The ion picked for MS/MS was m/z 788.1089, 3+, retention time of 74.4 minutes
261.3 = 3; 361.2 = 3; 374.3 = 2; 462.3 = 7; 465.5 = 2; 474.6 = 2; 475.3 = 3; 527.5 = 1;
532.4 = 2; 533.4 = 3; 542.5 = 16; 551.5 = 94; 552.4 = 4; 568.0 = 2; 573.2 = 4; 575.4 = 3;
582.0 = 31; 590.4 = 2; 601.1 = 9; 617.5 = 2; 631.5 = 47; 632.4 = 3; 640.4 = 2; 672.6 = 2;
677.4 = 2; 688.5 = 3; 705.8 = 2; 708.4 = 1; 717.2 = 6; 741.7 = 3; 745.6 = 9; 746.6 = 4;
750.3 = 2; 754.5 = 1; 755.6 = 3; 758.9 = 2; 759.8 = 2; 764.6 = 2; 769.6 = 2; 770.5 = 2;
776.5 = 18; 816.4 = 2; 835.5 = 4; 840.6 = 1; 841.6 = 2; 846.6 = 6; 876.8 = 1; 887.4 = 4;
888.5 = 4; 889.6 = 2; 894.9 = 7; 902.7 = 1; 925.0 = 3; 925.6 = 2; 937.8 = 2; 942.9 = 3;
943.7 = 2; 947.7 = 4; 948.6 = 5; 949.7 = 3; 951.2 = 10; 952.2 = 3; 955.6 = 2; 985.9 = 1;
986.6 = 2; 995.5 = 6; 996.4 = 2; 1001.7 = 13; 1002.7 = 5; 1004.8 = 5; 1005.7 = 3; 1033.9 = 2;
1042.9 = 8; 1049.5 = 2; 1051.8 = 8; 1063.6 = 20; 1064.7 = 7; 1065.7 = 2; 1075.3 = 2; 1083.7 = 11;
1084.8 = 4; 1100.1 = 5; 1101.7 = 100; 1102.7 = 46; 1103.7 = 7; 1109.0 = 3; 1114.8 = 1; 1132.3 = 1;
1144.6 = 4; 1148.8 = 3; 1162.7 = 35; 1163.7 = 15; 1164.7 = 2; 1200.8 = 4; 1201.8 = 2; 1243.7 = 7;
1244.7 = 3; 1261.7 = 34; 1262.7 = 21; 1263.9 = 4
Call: IFITDSSALDVVPGTTGLITTIK, secure, 99%
Mass error: +0.2 ppm | Bond coverage: 18 of 22 | Precursor neutral mass: 2361.305 Da | Residues the ladder does not order: I1-F2, S7-A8, T21-K23
Explained peaks: 261.3 b2, 361.2 y3, 374.3 b3, 462.3 y4, 475.3 b4, 542.5 y11-H2O++, 551.5 y11++, 575.4 y5, 582.0 b11++, 590.4 b5, 601.1 y12++, 631.5 b12++, 677.4 b6, 688.5 y6, 745.6 y7, 746.6 y7 isotope, 758.9 b15++, 835.5 b8, 846.6 y8, 947.7 y9, 948.6 b9, 949.7 b9 isotope, 951.2 b19++, 1001.7 b20++, 1004.8 y10, 1005.7 y10 isotope, 1042.9 y21-H2O++ or b21-H2O++, 1063.6 b10, 1064.7 b10 isotope, 1083.7 y11-H2O, 1084.8 y11-H2O isotope, 1101.7 y11, 1102.7 y11 isotope, 1144.6 b11-H2O, 1162.7 b11, 1163.7 b11 isotope, 1200.8 y12, 1201.8 y12 isotope, 1243.7 b12-H2O, 1244.7 b12-H2O isotope, 1261.7 b12, 1262.7 b12 isotope

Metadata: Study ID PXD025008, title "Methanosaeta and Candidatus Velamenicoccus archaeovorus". Recorded for this sample: run type: fraction series; organism: Methanosaeta and Candidatus Velamenicoccus archaeovorus (enrichment culture); material: cells; medium: methanogenic medium with limonene as carbon source; fraction: gel slice 10. The peptides result from digestion with trypsin. Peptides were fragmented with CID and the spectra were recorded on LTQ Orbitrap Velos. MS2 resolution: low (0.5 m/z tolerance).